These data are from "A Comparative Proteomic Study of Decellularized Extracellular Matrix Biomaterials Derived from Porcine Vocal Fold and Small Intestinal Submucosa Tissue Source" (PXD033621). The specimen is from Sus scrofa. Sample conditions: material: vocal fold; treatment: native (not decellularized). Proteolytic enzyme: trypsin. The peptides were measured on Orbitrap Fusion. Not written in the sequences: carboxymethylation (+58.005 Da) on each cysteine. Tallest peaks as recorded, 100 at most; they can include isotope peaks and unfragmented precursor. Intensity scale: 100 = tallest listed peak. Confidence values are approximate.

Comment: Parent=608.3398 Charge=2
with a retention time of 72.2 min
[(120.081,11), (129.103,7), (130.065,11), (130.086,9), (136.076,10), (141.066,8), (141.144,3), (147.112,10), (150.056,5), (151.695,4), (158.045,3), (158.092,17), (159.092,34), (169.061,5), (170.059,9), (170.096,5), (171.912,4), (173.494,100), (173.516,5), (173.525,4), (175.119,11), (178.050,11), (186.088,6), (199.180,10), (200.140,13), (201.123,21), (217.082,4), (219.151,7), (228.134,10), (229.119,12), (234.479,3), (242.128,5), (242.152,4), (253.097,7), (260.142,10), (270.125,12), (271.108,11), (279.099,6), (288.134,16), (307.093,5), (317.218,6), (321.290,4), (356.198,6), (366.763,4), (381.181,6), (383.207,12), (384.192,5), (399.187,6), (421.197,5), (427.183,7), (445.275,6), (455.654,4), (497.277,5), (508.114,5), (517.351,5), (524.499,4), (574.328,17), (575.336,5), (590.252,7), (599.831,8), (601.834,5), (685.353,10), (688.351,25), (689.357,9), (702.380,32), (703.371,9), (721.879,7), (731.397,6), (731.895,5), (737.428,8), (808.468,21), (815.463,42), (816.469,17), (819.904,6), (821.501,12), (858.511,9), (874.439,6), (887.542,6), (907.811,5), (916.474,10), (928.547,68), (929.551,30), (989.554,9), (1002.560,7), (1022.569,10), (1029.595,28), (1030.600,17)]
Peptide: WTLLQEQGIK, probability 0.99
Monoisotopic mass: 1214.6659 Da; Precursor error: -0.7 ppm; Matched intensity: 38%; Backbone bonds with an ion: 7 of 9; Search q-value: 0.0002; Stretches of unproven order: Q5-E6, G8-I9
Identified fragments: y1-H2O (129.103); y1-NH3 (130.086); y1 (147.112); W immonium (159.092); a2 (260.142); b2-H2O (270.125); b2 (288.134); y3 (317.218); b3-H2O (383.207); y4 (445.275); prec-NH3(2+) (599.831); y6-NH3 (685.353); y6 (702.380); y7 (815.463); y7+i (816.469); y8 (928.547); y8+i (929.551); y9 (1029.595); y9+i (1030.600)